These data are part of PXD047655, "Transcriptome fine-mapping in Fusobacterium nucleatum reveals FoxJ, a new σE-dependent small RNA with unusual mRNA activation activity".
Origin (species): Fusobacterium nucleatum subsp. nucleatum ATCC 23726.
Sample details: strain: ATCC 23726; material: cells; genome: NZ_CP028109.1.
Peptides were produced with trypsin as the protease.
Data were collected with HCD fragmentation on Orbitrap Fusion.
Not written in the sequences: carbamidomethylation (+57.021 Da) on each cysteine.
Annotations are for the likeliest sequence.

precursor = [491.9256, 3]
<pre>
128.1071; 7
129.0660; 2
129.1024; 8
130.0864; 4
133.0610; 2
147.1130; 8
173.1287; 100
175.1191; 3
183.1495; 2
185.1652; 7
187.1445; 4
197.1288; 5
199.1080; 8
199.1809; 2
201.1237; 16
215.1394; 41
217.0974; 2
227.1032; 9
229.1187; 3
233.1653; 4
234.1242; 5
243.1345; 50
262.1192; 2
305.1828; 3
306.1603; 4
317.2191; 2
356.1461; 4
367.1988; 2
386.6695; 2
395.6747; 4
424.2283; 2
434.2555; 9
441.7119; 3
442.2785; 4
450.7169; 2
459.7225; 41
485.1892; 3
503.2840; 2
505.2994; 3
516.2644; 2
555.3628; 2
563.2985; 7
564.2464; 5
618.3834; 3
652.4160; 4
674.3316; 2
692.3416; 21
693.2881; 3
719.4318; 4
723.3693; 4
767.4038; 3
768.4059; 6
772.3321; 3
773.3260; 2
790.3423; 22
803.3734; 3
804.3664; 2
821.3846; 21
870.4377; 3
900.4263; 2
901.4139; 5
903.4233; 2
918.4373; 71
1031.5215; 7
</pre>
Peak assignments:
129.10  y1-H2O
130.09  y1-NH3
147.11  y1
173.13  a2
199.11  PE-CO internal
201.12  b2
215.14  LE-CO internal
227.10  PE internal
243.13  LE internal
356.15  PEE internal
434.26  y3
450.72  y7-H2O++
459.72  y7++
485.19  PEEE internal
516.26  y8++
563.30  y4
674.33  y5-H2O
692.34  y5
772.33  PEEEMR internal
803.37  y6-H2O
821.38  y6
900.43  y7-H2O
901.41  y7-NH3
918.44  y7
1031.52  y8
Peptide candidates:
#1 SILEIPEEEMRK [high]
PTMs: none
Calculated mass: 1472.7545 Da
Matched intensity: 76%
Bonds covered: 8 of 11
Source protein: ABC transporter, ATP-binding protein (oppD2, D5RBV0)
Location: 78-89
Taxon: Fusobacterium nucleatum
Precursor neutral mass: 1472.755 Da